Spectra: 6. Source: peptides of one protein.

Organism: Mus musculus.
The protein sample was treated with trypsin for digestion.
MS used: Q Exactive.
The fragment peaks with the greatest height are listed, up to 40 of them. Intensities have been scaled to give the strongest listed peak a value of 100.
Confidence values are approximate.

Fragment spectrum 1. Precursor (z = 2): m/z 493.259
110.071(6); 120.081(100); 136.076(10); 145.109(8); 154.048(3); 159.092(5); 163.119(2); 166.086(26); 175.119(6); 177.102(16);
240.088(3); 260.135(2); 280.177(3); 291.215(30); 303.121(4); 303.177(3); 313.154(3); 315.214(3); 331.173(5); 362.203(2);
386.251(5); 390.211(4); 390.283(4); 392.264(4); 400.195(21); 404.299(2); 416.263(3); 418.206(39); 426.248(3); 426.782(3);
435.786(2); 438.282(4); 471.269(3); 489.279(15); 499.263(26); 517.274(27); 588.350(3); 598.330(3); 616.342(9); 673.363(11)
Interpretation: (+144.10)-DASVVGFF
Estimated confidence: confident, 99%
Peak assignments:
120.081 immonium F
145.109 cleaved tag
166.086 y1
260.135 b1
303.177 a2
313.154 y2
331.173 b2
390.211 a3
400.195 b3-H2O
418.206 b3
489.279 a4
499.263 b4-H2O
517.274 b4
588.350 a5
598.330 b5-H2O
616.342 b5
673.363 b6

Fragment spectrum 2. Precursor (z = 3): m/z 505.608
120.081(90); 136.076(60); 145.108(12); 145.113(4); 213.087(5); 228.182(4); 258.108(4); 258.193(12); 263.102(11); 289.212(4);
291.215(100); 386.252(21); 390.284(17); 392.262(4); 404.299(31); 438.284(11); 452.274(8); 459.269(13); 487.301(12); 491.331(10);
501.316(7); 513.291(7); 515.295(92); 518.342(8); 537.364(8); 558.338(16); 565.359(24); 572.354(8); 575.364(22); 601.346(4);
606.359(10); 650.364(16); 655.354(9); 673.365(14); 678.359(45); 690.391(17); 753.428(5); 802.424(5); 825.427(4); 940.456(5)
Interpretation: (+144.10)-LQEYFDGNLK(+144.10)
Estimated confidence: confident, 99%
Peak assignments:
120.081 immonium F
136.076 immonium Y
145.108 cleaved tag
258.108 int(QE)
258.193 b1
263.102 int(FD)
291.215 y1
386.252 b2
404.299 y2
487.301 a3
501.316 y3-NH3
515.295 b3
518.342 y3
558.338 y4-NH3
575.364 y4
650.364 a4
673.365 y5-NH3
678.359 b4
690.391 y5
825.427 b5
940.456 b6

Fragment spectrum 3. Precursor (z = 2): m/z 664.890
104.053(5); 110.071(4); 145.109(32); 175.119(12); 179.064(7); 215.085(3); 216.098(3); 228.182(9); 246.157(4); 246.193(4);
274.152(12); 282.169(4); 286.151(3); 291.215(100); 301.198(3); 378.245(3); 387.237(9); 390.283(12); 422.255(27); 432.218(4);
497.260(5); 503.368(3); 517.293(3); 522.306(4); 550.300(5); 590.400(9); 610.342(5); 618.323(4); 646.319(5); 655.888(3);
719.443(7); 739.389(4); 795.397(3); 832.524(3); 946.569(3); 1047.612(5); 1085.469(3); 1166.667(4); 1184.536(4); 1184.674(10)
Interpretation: (+144.10)-HTNIESLVK(+144.10)
Estimated confidence: confident, 99%
Peak assignments:
110.071 immonium H
145.109 cleaved tag
216.098 int(TN)
282.169 b1
291.215 y1
390.283 y2
497.260 b3
503.368 y3
590.400 y4
610.342 b4
655.888 prec-H2O^2
719.443 y5
739.389 b5
832.524 y6
946.569 y7
1047.612 y8

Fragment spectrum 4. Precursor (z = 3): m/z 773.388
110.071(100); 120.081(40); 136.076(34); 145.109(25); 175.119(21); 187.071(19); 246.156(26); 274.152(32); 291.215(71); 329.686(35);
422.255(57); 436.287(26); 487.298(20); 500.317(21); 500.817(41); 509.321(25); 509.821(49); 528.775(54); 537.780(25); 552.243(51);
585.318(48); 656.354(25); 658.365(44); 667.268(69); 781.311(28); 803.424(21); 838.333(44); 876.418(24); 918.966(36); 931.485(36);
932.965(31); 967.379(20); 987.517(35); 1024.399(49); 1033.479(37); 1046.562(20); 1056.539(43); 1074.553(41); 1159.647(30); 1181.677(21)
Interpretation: (+144.10)-EYDDNGEGITIFRPLHLAN
Estimated confidence: confident, 99%
Peak assignments:
110.071 immonium H
120.081 immonium F
136.076 immonium Y
145.109 cleaved tag
187.071 y2-NH3
246.156 a1
274.152 b1
552.243 b3
667.268 b4
781.311 b5
838.333 b6
876.418 b14^2
932.965 b15^2
967.379 b7
1024.399 b8
1181.677 y10

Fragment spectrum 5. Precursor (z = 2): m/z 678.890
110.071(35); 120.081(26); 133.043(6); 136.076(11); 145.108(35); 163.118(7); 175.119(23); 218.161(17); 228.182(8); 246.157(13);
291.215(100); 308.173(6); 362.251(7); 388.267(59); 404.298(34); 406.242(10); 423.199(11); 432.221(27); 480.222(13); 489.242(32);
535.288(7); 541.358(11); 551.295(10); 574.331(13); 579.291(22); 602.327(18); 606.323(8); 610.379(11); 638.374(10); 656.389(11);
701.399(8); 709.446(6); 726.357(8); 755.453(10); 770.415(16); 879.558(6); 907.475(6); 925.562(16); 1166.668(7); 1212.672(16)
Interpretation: (+144.10)-TADGIVS(+27.99)HLK(+144.10)
Estimated confidence: fairly confident, 90%
Peak assignments:
110.071 immonium H
145.108 cleaved tag
218.161 a1
246.157 b1
291.215 y1
404.298 y2
432.221 b3
489.242 b4
541.358 y3
574.331 a5
602.327 b5
638.374 y4-H2O
656.389 y4
701.399 b6
755.453 y5
925.562 y7

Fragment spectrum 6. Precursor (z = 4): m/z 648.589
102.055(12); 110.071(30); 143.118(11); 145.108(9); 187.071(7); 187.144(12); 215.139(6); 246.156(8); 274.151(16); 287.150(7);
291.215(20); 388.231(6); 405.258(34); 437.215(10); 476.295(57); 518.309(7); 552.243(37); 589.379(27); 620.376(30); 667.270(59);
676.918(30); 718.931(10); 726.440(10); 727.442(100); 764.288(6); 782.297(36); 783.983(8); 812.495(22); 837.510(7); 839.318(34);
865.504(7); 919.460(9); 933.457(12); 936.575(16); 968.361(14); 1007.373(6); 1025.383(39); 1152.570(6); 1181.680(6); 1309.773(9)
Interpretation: (+144.10)-EYDDN(+0.98)GEGITIFRPLHLANK(+144.10)
Estimated confidence: confident, 99%
Peak assignments:
102.055 immonium E
110.071 immonium H
145.108 cleaved tag
187.071 int(GE)
187.144 int(IT-CO)
215.139 int(IT)
246.156 a1
274.151 b1
291.215 y1
388.231 y2-NH3
405.258 y2
437.215 b2
476.295 y3
518.309 int(TIFR)
552.243 b3
589.379 y4
620.376 y9^2
667.270 b4
676.918 y10^2
718.931 y11-NH3^2
726.440 y5
727.442 y11^2
764.288 b5-H2O
782.297 b5
783.983 y12^2
812.495 y13^2
839.318 b6
933.457 b15^2
936.575 y7
968.361 b7
1007.373 b8-H2O
1025.383 b8

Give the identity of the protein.
Protein disulfide-isomerase A3 (Pdia3, P27773).

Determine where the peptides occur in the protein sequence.
TADGIVSHLK (120-129), DASVVGFF (153-160), HTNIESLVK (186-194), EYDDNGEGITIFRPLHLAN (195-213), EYDDNGEGITIFRPLHLANK (195-214), LQEYFDGNLK (353-362).

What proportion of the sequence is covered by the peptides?
Coverage = 57/505 residues = 11%.